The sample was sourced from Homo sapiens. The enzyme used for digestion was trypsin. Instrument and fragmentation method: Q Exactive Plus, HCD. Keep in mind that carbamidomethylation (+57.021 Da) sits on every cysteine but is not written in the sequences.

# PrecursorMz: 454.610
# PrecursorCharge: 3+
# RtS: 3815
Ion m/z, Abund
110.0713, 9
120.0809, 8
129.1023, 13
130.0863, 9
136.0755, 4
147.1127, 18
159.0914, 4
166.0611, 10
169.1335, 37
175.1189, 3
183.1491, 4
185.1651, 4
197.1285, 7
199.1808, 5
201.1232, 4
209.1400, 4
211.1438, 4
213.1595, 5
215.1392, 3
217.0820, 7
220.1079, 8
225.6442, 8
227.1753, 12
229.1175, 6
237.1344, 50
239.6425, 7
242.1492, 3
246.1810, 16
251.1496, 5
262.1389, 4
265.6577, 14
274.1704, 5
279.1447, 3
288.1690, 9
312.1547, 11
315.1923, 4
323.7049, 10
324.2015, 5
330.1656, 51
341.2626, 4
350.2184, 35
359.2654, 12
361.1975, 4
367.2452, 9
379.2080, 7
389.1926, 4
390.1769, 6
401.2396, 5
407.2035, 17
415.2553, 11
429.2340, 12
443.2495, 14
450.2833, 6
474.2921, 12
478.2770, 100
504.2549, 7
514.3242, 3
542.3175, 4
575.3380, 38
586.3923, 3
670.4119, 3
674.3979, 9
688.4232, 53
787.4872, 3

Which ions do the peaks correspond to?
478.2770 b4, 688.4232 y6, 330.1656 int(ITD), 237.1344 b2, 169.1335 int(PV-CO), 350.2184 b3, 147.1127 y1, 246.1810 y2, 443.2495 int(ITDL), 129.1023 y1-H2O, 429.2340 int(VITD), 359.2654 y3, 474.2921 y4, 312.1547 int(ITD-H2O), 674.3979 b6, 288.1690 b5^2, 130.0863 y1-NH3, 110.0713 imm H, 379.2080 int(HIQ), 217.0820 int(TD), 239.6425 b4^2, 197.1285 int(PV), 450.2833 a4, 229.1175 int(DL), 251.1496 int(HI), 213.1595 int(VI), 201.1232 int(DL-CO), 209.1400 a2, 185.1651 int(VI-CO), 215.1392 int(IT), 787.4872 b7, 242.1492 int(IQ), 670.4119 y6-H2O

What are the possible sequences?
VHIQPVITDLVK, 0.99